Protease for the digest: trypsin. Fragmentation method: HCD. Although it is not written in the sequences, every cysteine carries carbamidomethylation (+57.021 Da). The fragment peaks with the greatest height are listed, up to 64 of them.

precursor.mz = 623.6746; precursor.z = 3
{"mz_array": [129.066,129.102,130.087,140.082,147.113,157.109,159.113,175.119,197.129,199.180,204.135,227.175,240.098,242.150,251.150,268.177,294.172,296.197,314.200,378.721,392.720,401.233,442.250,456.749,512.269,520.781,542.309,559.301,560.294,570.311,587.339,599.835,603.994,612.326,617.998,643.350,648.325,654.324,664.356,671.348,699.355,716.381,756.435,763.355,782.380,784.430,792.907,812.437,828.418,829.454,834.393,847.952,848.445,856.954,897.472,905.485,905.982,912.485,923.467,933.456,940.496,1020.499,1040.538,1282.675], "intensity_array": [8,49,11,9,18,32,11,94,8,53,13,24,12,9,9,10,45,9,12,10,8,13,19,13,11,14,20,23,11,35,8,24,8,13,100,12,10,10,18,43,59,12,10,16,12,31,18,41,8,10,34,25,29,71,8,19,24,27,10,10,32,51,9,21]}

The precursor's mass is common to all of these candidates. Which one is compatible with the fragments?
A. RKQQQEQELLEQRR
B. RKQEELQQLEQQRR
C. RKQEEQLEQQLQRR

Which one? B, RKQEELQQLEQQRR.

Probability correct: 99%
Identified fragments: 157.109 is y1-H2O, 175.119 is y1, 242.150 is LQ internal, 268.177 is b2-NH3, 294.172 is y4^2, 392.720 is b6^2, 442.250 is y3-NH3, 456.749 is b7^2, 512.269 is b8-NH3^2, 520.781 is b8^2, 542.309 is b4, 570.311 is y4-NH3, 587.339 is y4, 599.835 is y9^2, 617.998 is precursor-NH3^3, 643.350 is a5, 654.324 is b5-NH3, 664.356 is y10^2, 671.348 is b5, 699.355 is y5-NH3, 716.381 is y5, 756.435 is a6, 784.430 is b6, 792.907 is y12^2, 812.437 is y6-NH3, 829.454 is y6, 847.952 is b13^2, 848.445 is y13-NH3^2, 856.954 is y13^2, 912.485 is b7, 940.496 is y7-NH3, 1040.538 is b8, 1282.675 is b10